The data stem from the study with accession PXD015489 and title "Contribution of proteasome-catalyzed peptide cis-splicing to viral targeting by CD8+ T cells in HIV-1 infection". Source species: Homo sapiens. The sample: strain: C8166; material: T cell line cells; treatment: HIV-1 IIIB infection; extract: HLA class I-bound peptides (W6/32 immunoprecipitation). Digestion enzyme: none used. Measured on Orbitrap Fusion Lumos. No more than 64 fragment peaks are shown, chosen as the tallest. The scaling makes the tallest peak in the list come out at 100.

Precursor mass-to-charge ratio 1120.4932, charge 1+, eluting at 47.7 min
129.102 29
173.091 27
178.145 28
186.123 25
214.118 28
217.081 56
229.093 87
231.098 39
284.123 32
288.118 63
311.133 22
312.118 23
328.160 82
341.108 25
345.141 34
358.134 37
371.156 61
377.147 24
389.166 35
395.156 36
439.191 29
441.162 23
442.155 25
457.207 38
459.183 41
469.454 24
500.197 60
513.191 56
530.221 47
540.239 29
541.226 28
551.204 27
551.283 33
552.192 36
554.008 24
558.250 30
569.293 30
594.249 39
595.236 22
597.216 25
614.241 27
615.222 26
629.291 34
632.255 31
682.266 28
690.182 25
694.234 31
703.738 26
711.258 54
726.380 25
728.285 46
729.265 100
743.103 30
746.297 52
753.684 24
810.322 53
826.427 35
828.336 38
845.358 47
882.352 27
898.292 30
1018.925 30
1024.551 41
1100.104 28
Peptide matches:
1. SEATENNVAW 99%
PTMs: none
Elemental formula: C47H69N13O19
Matched intensity: 35%
Bonds covered: 6 of 9
Fragment assignments:
- b2, 217.081
- b3, 288.118
- int(NNV), 328.160
- int(TEN), 345.141
- int(ENN), 358.134
- b4, 389.166
- int(ENNV), 457.207
- int(TENN), 459.183
- b5-H2O, 500.197
- b6-H2O, 614.241
- b6-NH3, 615.222
- b6, 632.255
- b7-H2O, 728.285
- b7-NH3, 729.265
- b7, 746.297
- b8-NH3, 828.336
- b8, 845.358